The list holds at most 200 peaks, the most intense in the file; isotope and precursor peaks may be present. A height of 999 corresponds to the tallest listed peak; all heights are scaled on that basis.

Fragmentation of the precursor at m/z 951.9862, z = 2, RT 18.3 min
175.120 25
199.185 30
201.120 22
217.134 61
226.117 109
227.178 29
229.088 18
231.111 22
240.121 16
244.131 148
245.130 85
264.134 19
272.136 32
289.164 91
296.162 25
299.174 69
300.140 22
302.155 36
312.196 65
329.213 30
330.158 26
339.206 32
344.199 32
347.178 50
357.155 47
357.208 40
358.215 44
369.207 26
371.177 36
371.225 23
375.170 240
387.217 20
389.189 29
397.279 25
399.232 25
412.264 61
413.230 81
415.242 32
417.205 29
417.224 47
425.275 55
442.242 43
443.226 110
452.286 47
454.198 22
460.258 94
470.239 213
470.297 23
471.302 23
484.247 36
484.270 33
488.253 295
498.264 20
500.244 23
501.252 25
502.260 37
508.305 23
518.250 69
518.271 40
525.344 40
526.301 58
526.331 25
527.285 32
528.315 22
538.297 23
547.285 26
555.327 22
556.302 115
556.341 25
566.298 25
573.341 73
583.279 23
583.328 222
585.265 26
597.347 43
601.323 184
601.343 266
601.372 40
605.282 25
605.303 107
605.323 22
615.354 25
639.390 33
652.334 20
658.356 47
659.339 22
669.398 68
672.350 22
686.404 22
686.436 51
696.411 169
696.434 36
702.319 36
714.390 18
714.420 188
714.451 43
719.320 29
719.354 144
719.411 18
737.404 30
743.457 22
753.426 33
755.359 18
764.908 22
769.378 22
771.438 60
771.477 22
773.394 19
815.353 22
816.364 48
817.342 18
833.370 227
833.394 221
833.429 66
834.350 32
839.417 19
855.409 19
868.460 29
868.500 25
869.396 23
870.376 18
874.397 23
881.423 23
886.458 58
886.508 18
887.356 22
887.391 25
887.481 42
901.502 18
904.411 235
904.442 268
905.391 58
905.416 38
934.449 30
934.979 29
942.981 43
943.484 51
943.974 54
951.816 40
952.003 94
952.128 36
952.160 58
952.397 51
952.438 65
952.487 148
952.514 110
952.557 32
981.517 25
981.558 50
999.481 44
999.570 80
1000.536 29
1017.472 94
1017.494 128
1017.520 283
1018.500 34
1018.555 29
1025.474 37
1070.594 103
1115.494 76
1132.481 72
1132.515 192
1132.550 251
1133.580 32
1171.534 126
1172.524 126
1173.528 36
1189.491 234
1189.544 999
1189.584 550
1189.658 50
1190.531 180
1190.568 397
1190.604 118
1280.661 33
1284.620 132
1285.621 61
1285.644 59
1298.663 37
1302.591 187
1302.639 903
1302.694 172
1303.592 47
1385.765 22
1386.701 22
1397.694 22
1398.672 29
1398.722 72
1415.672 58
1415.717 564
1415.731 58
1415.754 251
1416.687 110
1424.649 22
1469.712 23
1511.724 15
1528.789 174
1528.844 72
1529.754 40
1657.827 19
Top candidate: GSVMILLGDLANNSTQNR
P(correct): 99%
Modified residues: none
Elemental formula: C78H135N25O28S
Calculated mass: 1901.9629 Da
Precursor mass error: -2.7 ppm
Intensity explained: 50%
Bonds covered: 15 of 17
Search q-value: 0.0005
Residues whose order the peaks leave open: G1-V3
Fragment annotation: 175.120 = y1 | 289.164 = y2 | 417.224 = y3 | 518.271 = y4 | 605.303 = y5 | 719.354 = y6 | 833.394 = y7 | 904.411 = y8 | 1017.520 = y9 | 1132.550 = y10 | 1189.544 = y11 | 1302.639 = y12 | 1415.717 = y13 | 1528.789 = y14 | 764.908 = y14 2+ | 244.131 = b3 | 375.170 = b4 | 488.253 = b5 | 601.343 = b6 | 714.420 = b7 | 771.438 = b8 | 886.458 = b9 | 999.570 = b10 | 1070.594 = b11 | 1298.663 = b13 | 272.136 = y2-NH3 | 501.252 = y4-NH3 | 702.319 = y6-NH3 | 816.364 = y7-NH3 | 887.391 = y8-NH3 | 999.481 = y9-H2O | 500.244 = y9-H2O 2+ | 1115.494 = y10-NH3 | 1171.534 = y11-H2O | 1172.524 = y11-NH3 | 1284.620 = y12-H2O | 1397.694 = y13-H2O | 1398.722 = y13-NH3 | 226.117 = b3-H2O | 357.155 = b4-H2O | 470.239 = b5-H2O | 583.328 = b6-H2O | 696.411 = b7-H2O | 753.426 = b8-H2O | 868.460 = b9-H2O | 981.558 = b10-H2O | 1280.661 = b13-H2O | 1469.712 = b15-NH3 | 347.178 = a4 | 460.258 = a5 | 573.341 = a6 | 942.981 = precursor-H2O 2+ | 227.178 = int. IL | 299.174 = int. LAN | 344.199 = int. VMI | 358.215 = int. MIL | 397.279 = int. ILLG | 471.302 = int. MILL | 905.416 = y8 M+1 | 943.484 = precursor-H2O 2+ M+1 | 1173.528 = y11-NH3 M+1 | 1285.621 = y12-H2O M+1

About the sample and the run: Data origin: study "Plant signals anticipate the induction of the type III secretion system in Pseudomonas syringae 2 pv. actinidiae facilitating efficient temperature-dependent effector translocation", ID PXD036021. This one is from Pseudomonas syringae. Conditions of this sample: material: culture supernatant (secretome); medium: hrp-inducing minimal medium (HIM). Proteins were proteolysed with trypsin. MS/MS acquired on TripleTOF 5600.